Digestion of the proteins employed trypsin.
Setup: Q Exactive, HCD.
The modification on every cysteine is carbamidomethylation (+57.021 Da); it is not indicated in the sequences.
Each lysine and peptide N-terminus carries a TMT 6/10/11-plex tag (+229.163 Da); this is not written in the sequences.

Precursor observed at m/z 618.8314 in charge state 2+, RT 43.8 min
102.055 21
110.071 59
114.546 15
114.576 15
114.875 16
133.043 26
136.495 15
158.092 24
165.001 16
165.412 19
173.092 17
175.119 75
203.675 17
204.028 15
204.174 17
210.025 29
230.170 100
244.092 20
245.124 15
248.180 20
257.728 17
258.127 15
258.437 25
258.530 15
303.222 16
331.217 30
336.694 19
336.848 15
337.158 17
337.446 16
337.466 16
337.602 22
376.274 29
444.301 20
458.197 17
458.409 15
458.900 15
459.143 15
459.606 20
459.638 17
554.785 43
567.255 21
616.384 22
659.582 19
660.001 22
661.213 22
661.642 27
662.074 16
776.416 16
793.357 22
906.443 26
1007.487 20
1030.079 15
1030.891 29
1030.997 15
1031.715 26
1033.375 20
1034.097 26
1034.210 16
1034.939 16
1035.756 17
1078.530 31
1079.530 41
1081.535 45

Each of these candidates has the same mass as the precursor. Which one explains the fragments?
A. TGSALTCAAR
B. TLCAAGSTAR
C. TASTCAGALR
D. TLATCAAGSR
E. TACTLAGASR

Result: D, TLATCAAGSR. A count of matched b and y ions gives 3 for A, 5 for B, 3 for C, 7 for D and 4 for E.

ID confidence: 98%
What each peak is: 175.119 = y(1), 793.357 = y(8), 906.443 = y(9), 331.217 = b(1), 444.301 = b(2), 616.384 = b(4), 776.416 = b(5), 158.092 = y(1)-NH3, 245.124 = y(2)-NH3, 303.222 = a(1), 133.043 = Imm-C(cam), 230.170 = tag ion